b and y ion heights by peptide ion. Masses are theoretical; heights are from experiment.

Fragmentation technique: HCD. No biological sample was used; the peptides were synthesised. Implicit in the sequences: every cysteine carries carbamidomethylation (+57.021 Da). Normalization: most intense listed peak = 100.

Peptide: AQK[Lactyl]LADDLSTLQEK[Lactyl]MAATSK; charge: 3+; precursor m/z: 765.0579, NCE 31
(147.113 20%) [y1]
(200.103 21%) [b2]
(234.145 25%) [y2]
(335.193 80%) [y3]
(400.219 90%) [b3]
(406.230 62%) [y4]
(407.701 12%) [b7(2+)]
(469.237 20%) [y8(2+)]
(477.267 70%) [y5]
(513.303 29%) [b4]
(584.340 59%) [b5]
(608.307 64%) [y6]
(699.367 15%) [b6]
(808.423 59%) [y7]
(814.394 100%) [b7]
(855.417 2%) [y15(2+)]
(937.466 80%) [y8]
(1014.510 26%) [b9]
(1065.525 89%) [y9]
(1115.558 11%) [b10]
(1178.609 8%) [y10]
(1279.656 12%) [y11]
(1366.688 2%) [y12]
(1485.743 6%) [b13]

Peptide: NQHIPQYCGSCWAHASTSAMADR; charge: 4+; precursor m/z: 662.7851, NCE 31
(175.119 58%) [y1]
(181.095 18%) [y3(2+)]
(243.109 10%) [b2]
(290.146 2%) [y2]
(295.656 12%) [b5(2+)]
(359.685 21%) [b6(2+)]
(361.183 34%) [y3]
(373.173 3%) [y11(3+)]
(380.168 78%) [b3]
(435.200 4%) [y12(3+)]
(492.223 18%) [y4]
(493.252 100%) [b4]
(523.738 22%) [y10(2+)]
(559.256 3%) [y11(2+)]
(563.261 23%) [y5]
(589.905 3%) [y16(3+)]
(590.305 11%) [b5]
(593.259 5%) [b10(2+)]
(652.296 21%) [y12(2+)]
(718.363 24%) [b6]
(719.296 7%) [y19(3+)]
(719.639 5%) [b19(3+)]
(732.311 21%) [y13(2+)]
(751.340 17%) [y7]
(775.827 13%) [y14(2+)]
(802.677 3%) [y21(3+)]
(804.338 36%) [y15(2+)]
(838.372 36%) [y8]
(845.363 4%) [y22(3+)]
(881.426 14%) [b7]
(884.353 68%) [y16(2+)]
(909.409 57%) [y9]
(965.885 34%) [y17(2+)]
(1029.914 2%) [y18(2+)]
(1043.436 3%) [b18(2+)]
(1046.468 33%) [y10]
(1078.955 2%) [b19(2+)]
(1098.479 1%) [b9]
(1117.505 19%) [y11]
(1607.669 2%) [y15]
(1767.700 1%) [y16]

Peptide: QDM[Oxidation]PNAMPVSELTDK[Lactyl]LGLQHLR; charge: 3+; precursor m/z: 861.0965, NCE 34
(175.119 38%) [y1]
(244.093 29%) [b2]
(288.203 20%) [y2]
(362.217 4%) [y6(2+)]
(391.128 27%) [b3]
(425.262 20%) [y3]
(518.817 5%) [y8(2+)]
(553.320 28%) [y4]
(576.330 7%) [y9(2+)]
(666.405 14%) [y5]
(673.261 6%) [b6]
(723.426 100%) [y6]
(791.433 13%) [y13(2+)]
(804.302 22%) [b7]
(836.510 54%) [y7]
(889.494 45%) [y15(2+)]
(955.014 17%) [y16(2+)]
(1036.626 49%) [y8]
(1096.081 16%) [y19(2+)]
(1151.653 42%) [y9]
(1252.701 70%) [y10]
(1365.785 24%) [y11]
(1494.828 10%) [y12]
(1581.859 26%) [y13]
(1777.981 32%) [y15]

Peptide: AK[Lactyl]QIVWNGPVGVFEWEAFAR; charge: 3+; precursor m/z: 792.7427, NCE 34
(175.119 15%) [y1]
(246.156 11%) [y2]
(272.160 43%) [b2]
(390.195 1%) [y6(2+)]
(393.224 15%) [y3]
(399.729 1%) [b6(2+)]
(400.219 51%) [b3]
(456.751 1%) [b7(2+)]
(464.262 32%) [y4]
(485.261 6%) [b8(2+)]
(513.303 32%) [b4]
(528.251 1%) [y8(2+)]
(593.304 30%) [y5]
(612.372 27%) [b5]
(704.356 3%) [y12(2+)]
(779.383 62%) [y6]
(798.451 11%) [b6]
(908.426 43%) [y7]
(912.494 4%) [b7]
(969.515 13%) [b8]
(1055.495 100%) [y8]
(1154.563 22%) [y9]
(1165.636 1%) [b10]
(1211.584 73%) [y10]
(1222.658 2%) [b11]
(1310.653 11%) [y11]
(1321.726 1%) [b12]
(1407.706 14%) [y12]
(1464.727 11%) [y13]
(1578.770 3%) [y14]
(1764.849 1%) [y15]

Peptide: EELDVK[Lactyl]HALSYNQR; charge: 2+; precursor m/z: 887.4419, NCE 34
(175.119 43%) [y1]
(259.092 22%) [b2]
(303.178 11%) [y2]
(417.220 8%) [y3]
(487.203 15%) [b4]
(494.752 16%) [y8(2+)]
(580.284 13%) [y4]
(594.810 13%) [y9(2+)]
(644.344 8%) [y10(2+)]
(667.316 29%) [y5]
(758.399 10%) [y12(2+)]
(780.400 35%) [y6]
(851.437 59%) [y7]
(923.447 5%) [b7]
(988.496 100%) [y8]
(994.484 7%) [b8]
(1188.612 51%) [y9]
(1287.680 25%) [y10]
(1402.707 8%) [y11]